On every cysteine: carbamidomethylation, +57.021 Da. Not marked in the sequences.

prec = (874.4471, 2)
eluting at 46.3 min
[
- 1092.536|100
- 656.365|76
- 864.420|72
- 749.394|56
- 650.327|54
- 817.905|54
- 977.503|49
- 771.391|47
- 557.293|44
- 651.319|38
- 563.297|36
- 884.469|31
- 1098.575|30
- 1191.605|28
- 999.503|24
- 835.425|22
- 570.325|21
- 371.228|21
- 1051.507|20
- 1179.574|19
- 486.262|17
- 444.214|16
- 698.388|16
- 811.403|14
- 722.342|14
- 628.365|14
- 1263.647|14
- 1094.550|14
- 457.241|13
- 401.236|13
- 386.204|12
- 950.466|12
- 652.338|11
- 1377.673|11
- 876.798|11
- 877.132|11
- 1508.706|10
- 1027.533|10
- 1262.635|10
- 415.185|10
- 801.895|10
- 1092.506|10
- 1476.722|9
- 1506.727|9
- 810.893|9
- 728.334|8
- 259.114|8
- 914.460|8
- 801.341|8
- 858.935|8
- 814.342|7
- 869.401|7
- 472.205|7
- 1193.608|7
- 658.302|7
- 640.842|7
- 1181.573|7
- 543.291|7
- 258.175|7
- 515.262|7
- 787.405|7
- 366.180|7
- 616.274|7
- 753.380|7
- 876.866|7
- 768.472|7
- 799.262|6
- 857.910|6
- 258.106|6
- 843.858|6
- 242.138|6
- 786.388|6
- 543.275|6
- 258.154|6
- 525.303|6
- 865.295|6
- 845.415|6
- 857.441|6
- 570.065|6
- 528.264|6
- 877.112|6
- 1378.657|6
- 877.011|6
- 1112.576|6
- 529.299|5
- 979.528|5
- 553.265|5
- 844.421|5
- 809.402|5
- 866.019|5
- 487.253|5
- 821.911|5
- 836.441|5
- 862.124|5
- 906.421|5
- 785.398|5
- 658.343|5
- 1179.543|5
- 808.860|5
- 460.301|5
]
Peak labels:
- y4, 563.297
- y5, 650.327
- y6, 749.394
- y7, 864.420
- y8, 977.503
- y9, 1092.536
- y10, 1191.605
- y11, 1262.635
- y12, 1377.673
- y13, 1506.727
- y14^2, 817.905
- b3, 371.228
- b4, 486.262
- b5, 557.293
- b6, 656.365
- b7, 771.391
- b7^2, 386.204
- b8, 884.469
- b9, 999.503
- b10, 1098.575
- b14^2, 787.405
- y14-17^2, 809.402
- b7-18, 753.380
- b13-17^2, 722.342
- a5, 529.299
- a6, 628.365
- internal EDAV, 415.185
- y11+i, 1263.647
Proposed sequence: LKEDAVDLDVSFQP(ox)R (possible, 55%); else none of these (possible, 45%)
Measured neutral mass: 1746.880 Da

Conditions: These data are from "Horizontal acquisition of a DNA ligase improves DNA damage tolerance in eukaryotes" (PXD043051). The analysed material came from Adineta vaga. Experimental condition: material: whole animal soluble protein extract. The proteins had been digested by trypsin. Recorded on timsTOF Pro.